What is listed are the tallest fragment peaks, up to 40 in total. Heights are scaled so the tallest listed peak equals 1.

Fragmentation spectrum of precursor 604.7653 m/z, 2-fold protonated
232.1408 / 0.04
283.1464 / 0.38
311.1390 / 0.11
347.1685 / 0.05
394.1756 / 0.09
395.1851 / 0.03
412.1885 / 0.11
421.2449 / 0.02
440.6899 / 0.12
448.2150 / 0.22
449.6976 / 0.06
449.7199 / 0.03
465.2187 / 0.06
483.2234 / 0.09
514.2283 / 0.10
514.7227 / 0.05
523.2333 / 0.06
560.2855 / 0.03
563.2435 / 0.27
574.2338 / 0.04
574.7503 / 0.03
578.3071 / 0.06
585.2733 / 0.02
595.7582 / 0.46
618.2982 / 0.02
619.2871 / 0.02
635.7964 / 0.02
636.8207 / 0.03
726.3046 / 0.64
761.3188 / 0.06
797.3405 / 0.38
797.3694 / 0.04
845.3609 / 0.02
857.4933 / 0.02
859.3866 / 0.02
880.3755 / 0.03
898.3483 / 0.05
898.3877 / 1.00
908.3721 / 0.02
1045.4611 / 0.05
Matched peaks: {"232.14": "y2+", "347.17": "y3+", "448.22": "y4+", "563.24": "y5+", "726.30": "y6+", "797.34": "y7+", "898.39": "y8+", "449.70": "y8++", "1045.46": "y9+", "523.23": "y9++", "311.14": "b2+", "412.19": "b3+", "483.22": "b4+", "761.32": "b6+", "880.38": "y8-H2O+", "440.69": "y8-H2O++", "514.23": "y9-H2O++", "514.72": "y9-NH3++", "394.18": "b3-H2O+", "465.22": "b4-H2O+", "283.15": "a2+", "595.76": "precursor-H2O++"}
Hits:
- YFTAYDTN(deam)GR	0.98
Modified residues: deamidation on N8 | Monoisotopic mass: 1207.5146 Da | Intensity explained: 89% | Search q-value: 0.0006 | Measured neutral mass: 1207.516 Da | Residues the ladder does not order: G9-R10

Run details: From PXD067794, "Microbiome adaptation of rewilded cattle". The analysed material came from Bos taurus. The sample: material: feces; setting: rewilded free-ranging herd, forest and coastal foraging; extract: microbial cell protein, in-gel tryptic digest. Digestion of the proteins employed trypsin. The instrument was timsTOF Pro.